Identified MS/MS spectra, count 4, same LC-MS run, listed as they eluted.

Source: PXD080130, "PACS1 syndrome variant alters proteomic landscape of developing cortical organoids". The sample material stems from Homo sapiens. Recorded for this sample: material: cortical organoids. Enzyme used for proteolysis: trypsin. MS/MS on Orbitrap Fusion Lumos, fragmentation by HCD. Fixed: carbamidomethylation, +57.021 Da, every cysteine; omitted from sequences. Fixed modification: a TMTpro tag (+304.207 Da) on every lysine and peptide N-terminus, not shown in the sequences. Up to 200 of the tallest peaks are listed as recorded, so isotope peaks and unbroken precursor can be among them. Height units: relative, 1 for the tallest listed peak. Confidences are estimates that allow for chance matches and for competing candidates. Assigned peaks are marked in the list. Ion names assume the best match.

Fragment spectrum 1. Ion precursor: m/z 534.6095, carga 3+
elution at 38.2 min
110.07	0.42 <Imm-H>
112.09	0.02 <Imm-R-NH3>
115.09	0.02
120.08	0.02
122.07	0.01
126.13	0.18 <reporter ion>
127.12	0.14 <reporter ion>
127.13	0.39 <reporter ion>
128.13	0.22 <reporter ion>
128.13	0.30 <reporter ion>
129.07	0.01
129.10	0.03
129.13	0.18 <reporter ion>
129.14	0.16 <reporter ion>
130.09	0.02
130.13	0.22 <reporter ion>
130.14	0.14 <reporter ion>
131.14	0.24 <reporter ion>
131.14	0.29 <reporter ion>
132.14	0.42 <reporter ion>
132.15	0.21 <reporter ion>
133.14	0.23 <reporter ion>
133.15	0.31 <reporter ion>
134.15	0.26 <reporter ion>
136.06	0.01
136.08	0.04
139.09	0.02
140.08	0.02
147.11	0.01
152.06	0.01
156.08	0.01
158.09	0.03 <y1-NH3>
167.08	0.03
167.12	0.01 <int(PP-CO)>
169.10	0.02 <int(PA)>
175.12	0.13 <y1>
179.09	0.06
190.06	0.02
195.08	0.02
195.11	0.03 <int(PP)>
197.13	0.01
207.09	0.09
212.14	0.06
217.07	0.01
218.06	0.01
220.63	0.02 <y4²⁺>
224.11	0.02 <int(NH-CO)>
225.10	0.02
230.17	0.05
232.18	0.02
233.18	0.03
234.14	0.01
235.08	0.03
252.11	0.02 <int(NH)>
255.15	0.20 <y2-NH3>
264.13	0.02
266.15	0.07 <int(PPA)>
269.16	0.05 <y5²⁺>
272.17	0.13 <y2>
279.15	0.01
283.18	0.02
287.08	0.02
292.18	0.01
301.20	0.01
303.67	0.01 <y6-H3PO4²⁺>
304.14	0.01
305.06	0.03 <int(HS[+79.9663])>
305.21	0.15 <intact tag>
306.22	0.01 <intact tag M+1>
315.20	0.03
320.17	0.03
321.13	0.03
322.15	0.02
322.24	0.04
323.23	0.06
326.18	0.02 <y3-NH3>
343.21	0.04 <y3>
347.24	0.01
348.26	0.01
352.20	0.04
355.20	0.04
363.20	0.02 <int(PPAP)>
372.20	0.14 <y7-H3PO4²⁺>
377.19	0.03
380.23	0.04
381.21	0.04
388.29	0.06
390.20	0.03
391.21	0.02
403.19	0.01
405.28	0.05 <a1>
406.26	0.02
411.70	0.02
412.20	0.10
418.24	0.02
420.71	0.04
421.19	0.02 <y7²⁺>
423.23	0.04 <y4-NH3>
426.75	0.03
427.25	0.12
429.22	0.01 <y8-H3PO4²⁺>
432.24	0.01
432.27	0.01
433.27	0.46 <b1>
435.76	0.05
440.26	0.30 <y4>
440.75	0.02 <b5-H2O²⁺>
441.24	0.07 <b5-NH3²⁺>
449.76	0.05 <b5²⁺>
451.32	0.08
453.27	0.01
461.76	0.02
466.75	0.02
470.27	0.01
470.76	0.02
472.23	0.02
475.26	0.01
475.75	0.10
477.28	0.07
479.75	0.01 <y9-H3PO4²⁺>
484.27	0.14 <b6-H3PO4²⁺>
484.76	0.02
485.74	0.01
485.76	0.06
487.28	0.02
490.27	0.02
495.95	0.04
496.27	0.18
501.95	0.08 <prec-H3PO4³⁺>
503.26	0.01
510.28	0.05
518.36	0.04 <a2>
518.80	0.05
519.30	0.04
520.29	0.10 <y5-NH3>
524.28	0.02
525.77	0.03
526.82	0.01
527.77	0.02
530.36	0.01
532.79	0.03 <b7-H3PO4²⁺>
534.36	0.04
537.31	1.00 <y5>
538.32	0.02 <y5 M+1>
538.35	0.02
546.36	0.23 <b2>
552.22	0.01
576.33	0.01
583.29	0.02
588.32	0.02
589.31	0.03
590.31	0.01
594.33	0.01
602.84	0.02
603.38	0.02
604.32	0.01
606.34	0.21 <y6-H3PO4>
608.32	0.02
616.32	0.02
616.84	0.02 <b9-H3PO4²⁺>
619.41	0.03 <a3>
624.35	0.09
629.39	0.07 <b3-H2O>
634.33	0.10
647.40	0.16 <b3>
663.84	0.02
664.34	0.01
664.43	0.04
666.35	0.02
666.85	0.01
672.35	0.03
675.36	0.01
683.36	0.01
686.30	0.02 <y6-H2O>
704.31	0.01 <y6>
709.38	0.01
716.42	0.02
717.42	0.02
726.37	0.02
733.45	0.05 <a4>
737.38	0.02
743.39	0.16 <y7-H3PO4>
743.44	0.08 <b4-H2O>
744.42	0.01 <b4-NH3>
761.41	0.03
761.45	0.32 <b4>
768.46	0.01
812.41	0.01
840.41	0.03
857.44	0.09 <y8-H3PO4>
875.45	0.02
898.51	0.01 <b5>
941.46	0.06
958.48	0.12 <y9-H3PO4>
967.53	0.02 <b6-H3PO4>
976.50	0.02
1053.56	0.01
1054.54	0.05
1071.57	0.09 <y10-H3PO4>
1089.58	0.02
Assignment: QLTNHS[+79.9663]PPAPR
Match probability: 99%

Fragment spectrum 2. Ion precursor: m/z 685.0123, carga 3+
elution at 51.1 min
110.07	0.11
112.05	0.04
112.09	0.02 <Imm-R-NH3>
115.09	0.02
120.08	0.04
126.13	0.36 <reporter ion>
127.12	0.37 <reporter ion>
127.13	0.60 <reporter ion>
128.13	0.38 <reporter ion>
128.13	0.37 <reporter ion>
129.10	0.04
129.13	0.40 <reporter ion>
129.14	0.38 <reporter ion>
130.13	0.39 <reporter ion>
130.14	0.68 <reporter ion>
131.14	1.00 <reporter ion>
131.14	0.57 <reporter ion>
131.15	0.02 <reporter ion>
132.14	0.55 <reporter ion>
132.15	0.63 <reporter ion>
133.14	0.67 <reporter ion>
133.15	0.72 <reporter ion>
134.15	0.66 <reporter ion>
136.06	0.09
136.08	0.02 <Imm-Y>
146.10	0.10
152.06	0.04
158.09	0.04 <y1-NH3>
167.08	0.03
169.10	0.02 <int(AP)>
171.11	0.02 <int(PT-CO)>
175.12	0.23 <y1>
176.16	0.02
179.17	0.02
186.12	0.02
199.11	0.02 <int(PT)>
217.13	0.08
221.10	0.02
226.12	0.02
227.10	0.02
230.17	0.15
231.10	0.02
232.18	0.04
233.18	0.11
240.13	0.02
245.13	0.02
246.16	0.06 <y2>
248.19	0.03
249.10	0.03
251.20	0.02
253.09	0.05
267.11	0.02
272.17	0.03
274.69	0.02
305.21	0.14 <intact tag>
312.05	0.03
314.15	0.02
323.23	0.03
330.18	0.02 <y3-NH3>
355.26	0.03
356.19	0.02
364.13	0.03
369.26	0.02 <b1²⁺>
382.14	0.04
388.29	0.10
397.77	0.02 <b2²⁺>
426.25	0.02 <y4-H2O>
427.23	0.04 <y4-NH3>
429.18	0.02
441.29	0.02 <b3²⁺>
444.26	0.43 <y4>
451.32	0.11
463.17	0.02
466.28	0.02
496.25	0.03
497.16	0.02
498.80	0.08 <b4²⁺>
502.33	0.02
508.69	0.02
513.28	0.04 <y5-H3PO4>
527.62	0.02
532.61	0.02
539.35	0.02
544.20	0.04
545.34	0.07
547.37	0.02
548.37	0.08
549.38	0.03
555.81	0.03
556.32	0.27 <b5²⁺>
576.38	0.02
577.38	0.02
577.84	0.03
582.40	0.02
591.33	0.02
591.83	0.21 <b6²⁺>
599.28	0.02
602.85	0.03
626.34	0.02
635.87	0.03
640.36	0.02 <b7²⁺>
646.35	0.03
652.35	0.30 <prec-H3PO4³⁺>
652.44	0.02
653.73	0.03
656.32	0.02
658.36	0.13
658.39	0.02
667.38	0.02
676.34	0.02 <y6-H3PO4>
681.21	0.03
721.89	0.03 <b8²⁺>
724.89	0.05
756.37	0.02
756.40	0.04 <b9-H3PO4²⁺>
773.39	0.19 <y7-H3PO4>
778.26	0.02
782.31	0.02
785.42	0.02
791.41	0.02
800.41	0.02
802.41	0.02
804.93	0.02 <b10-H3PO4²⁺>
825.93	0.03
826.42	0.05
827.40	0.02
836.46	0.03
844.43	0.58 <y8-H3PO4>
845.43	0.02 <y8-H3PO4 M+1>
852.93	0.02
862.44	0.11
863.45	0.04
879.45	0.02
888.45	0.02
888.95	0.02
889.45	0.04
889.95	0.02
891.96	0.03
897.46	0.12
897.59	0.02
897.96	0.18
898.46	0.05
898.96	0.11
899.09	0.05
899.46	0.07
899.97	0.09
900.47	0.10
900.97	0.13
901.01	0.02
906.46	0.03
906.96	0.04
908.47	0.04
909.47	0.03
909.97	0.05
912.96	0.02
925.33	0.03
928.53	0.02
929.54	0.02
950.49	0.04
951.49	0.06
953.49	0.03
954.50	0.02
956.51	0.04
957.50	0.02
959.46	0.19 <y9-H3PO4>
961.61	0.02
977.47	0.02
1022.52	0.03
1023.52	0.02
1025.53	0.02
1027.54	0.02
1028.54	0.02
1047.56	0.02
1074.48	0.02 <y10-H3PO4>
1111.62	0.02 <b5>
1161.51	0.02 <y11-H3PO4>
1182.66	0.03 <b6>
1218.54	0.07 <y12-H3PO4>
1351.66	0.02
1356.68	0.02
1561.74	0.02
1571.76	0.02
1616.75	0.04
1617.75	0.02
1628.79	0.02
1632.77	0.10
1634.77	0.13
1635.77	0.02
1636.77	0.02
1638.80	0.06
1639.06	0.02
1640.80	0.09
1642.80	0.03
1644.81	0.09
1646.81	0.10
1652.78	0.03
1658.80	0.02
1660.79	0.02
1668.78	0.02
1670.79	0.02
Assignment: KGSDDAPYS[+79.9663]PTAR
Match probability: 99%

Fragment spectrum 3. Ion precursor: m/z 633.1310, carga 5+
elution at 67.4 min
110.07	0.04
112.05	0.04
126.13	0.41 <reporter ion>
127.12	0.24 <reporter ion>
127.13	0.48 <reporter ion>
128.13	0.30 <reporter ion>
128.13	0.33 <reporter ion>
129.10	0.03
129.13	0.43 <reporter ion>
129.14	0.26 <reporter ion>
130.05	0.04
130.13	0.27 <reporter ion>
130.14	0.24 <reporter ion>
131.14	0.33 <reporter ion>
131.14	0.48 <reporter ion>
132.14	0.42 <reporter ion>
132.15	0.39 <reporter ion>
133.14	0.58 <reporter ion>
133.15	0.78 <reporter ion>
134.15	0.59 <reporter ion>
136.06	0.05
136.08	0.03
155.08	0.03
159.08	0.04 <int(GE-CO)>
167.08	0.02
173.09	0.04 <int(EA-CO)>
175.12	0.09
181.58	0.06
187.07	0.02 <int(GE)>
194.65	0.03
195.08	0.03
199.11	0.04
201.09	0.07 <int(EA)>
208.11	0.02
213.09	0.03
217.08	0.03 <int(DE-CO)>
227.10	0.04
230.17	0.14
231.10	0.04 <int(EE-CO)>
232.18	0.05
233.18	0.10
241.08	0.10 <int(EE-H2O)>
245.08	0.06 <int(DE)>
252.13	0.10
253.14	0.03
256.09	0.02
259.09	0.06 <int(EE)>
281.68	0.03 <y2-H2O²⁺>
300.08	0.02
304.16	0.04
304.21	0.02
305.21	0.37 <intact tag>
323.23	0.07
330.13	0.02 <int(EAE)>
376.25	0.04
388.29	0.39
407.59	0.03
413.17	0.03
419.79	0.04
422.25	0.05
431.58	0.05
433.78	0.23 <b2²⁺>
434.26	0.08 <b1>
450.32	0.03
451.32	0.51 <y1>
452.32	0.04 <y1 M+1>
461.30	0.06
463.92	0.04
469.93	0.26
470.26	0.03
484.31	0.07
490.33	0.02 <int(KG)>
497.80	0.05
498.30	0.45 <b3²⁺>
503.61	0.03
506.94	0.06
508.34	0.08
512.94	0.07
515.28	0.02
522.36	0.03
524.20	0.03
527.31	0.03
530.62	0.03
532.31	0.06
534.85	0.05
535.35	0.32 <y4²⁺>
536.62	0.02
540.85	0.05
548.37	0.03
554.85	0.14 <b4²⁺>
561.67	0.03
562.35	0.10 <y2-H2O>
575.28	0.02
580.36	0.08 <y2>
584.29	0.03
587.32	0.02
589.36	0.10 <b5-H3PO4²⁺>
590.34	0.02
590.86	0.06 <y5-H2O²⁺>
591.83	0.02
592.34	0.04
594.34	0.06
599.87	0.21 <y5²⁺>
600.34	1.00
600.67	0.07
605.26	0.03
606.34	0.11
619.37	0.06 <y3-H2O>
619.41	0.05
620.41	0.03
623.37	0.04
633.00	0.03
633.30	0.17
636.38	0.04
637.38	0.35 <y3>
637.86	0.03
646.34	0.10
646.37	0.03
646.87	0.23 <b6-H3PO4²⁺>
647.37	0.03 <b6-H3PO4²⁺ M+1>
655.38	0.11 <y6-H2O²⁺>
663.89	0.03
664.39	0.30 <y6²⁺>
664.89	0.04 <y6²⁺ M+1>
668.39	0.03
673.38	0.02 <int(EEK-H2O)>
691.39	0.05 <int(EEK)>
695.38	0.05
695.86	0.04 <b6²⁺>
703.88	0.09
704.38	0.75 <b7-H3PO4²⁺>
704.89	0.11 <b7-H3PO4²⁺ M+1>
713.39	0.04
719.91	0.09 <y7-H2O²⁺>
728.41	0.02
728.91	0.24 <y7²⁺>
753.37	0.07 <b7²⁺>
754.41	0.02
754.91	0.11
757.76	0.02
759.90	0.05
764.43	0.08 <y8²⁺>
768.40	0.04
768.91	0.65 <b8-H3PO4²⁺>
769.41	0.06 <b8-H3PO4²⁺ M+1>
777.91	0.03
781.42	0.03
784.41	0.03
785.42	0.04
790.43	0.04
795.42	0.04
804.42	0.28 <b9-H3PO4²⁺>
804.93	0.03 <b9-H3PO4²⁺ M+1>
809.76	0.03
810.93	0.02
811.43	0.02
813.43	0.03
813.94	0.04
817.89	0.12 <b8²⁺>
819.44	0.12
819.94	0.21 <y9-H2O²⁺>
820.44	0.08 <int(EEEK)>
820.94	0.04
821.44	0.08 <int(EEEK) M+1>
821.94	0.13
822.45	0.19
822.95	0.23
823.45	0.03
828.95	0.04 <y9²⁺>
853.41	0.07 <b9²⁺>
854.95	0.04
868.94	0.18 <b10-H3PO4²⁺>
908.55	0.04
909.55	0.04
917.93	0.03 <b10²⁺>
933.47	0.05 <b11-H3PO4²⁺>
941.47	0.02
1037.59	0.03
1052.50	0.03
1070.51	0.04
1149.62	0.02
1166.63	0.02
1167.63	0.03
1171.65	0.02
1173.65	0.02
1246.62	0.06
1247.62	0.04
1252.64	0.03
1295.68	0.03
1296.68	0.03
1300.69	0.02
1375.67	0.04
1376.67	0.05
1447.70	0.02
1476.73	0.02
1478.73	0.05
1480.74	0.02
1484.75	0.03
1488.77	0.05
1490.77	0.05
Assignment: EKEIS[+79.9663]DDEAEEEKGEK
Match probability: 99%

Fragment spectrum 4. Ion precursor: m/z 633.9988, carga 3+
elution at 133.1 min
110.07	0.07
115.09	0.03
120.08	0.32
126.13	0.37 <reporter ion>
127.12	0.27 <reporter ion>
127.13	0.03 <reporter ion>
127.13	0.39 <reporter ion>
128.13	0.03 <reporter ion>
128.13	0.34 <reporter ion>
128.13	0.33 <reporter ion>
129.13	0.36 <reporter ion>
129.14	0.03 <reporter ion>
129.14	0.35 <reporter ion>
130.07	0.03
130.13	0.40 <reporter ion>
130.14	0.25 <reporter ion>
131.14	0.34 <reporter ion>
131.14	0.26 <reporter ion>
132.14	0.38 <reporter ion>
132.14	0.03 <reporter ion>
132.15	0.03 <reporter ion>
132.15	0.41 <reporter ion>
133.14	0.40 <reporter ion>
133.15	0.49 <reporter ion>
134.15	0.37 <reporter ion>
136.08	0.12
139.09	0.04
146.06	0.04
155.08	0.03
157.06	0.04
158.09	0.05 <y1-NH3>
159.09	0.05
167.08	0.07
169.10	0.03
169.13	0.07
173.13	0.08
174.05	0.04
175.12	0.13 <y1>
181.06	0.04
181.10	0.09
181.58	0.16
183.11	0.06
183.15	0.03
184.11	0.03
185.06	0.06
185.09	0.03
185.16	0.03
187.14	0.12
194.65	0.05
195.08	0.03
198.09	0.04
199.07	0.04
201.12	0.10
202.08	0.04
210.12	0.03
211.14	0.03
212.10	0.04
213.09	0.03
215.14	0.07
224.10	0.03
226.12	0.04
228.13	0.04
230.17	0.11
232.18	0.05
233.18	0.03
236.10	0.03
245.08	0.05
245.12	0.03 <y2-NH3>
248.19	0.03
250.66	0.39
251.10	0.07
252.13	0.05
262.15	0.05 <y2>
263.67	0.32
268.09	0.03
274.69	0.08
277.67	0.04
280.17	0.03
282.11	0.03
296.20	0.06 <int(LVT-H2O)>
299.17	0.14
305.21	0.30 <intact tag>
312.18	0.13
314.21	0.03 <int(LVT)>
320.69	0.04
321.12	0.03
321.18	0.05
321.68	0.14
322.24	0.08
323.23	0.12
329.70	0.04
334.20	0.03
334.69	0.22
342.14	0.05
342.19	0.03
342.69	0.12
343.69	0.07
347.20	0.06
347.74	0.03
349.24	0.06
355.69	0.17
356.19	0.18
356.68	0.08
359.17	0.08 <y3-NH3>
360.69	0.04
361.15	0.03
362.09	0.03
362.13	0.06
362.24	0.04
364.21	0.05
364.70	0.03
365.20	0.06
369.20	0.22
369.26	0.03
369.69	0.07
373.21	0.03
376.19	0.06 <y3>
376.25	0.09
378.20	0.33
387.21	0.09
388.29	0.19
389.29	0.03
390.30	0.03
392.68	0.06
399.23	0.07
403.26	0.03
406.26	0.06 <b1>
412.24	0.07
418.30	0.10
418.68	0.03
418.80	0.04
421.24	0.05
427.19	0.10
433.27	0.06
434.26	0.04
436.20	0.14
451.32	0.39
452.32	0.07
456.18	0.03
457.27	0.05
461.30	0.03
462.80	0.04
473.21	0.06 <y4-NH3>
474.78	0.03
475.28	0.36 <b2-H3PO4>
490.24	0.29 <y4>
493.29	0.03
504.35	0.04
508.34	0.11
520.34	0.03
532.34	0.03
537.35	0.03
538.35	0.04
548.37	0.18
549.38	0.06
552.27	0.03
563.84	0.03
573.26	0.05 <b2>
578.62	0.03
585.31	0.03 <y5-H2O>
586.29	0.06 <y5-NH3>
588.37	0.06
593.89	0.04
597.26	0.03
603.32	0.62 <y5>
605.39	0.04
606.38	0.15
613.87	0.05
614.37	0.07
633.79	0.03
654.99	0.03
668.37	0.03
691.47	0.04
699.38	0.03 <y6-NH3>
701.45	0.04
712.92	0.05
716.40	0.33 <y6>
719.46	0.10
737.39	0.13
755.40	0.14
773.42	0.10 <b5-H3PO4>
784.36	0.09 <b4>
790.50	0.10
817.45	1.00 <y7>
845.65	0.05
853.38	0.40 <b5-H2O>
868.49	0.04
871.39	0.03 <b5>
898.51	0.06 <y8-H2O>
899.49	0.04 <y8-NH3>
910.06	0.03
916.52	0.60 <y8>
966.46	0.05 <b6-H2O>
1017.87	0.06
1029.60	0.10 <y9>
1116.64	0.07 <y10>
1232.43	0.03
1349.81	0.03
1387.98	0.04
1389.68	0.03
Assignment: TS[+79.9663]PNSLVTILNNSR
Match probability: 99%